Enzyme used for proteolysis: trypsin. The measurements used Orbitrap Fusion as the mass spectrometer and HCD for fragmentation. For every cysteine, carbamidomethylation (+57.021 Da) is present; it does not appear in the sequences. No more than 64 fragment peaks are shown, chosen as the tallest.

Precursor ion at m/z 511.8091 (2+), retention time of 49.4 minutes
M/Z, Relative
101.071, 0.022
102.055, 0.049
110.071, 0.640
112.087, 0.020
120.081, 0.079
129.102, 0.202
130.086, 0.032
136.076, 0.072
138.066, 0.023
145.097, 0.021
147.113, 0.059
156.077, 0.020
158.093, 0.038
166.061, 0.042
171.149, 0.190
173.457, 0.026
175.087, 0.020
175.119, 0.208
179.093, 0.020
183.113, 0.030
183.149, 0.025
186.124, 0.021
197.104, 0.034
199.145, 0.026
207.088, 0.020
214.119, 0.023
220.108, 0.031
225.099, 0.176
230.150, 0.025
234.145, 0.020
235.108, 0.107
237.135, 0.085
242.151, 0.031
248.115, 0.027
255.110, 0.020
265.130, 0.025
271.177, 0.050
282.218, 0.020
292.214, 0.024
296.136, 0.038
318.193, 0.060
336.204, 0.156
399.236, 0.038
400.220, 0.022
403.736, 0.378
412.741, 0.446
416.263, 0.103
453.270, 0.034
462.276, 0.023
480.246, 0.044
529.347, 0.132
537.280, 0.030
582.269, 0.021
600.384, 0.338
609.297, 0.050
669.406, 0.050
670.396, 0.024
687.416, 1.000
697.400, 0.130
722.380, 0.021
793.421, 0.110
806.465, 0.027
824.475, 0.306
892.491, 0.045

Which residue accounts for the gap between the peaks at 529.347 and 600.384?
Observed difference: 71.037. Matching residue: alanine (A). Residue mass: 71.037.

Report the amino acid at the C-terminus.
R = arginine.

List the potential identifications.
VVHSALGALR (99%)

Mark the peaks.
imm. H at 110.07 | imm. R-NH3 at 112.09 | y1-NH3 at 158.09 | a2 at 171.15 | y1 at 175.12 | internal HS-CO at 197.10 | b2 at 199.15 | internal HS-H2O at 207.09 | internal HS at 225.10 | internal VH at 237.14 | internal ALG at 242.15 | y2-NH3 at 271.18 | internal HSA at 296.14 | b3-H2O at 318.19 | b3 at 336.20 | y4-NH3 at 399.24 | y8-H2O^2+ at 403.74 | y8^2+ at 412.74 | y4 at 416.26 | y9-H2O^2+ at 453.27 | y9^2+ at 462.28 | y5 at 529.35 | y6 at 600.38 | y7-H2O at 669.41 | y7-NH3 at 670.40 | y7 at 687.42 | y8-H2O at 806.47 | y8 at 824.48